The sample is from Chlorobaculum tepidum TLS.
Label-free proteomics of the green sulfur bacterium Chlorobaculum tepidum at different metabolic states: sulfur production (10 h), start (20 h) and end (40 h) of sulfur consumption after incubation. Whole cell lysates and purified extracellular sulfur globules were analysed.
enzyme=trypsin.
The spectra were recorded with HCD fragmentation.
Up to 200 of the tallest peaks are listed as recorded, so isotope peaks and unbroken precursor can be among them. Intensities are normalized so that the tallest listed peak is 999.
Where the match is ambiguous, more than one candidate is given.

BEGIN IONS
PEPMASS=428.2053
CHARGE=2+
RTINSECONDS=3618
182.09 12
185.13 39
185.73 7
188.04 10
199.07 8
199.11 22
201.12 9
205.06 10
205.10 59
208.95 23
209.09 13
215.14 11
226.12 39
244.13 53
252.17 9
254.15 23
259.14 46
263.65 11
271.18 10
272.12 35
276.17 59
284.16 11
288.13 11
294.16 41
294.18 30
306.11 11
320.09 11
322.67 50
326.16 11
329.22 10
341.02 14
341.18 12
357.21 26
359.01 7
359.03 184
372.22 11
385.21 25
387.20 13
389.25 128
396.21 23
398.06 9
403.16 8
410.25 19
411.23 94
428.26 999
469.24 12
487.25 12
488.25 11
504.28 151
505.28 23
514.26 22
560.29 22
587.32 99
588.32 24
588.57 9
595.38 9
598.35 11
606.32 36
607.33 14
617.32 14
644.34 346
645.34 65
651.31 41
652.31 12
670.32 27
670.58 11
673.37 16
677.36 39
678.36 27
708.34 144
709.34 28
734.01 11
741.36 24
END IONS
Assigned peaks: 644.34 y6-CH4SO, 504.28 y4, 708.34 y6, 389.25 y3, 587.32 y5-CH4SO, 645.34 y6-CH4SO+i, 205.10 b2, 276.17 y2, 244.13 y4-NH3^2, 259.14 y2-NH3, 651.31 y5, 294.16 y5-CH4SO^2, 709.34 y6+i, 588.32 y5-CH4SO+i, 505.28 y4+i, 396.21 precursor-CH4SO^2, 487.25 y4-NH3, 652.31 y5+i, 372.22 y3-NH3, 288.13 b3-CH4SO, 326.16 y5^2, 320.09 int. GM[+15.9949]D
Interpretation: FGM[+15.9949]DITR, very strong
Error: +0.5 ppm
Matched intensity: 40%
Bonds covered: 5 of 6
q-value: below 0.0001
Protein's organism: Chlorobaculum tepidum
Neutral mass: 854.396 Da
Stretches of unproven order: T6-R7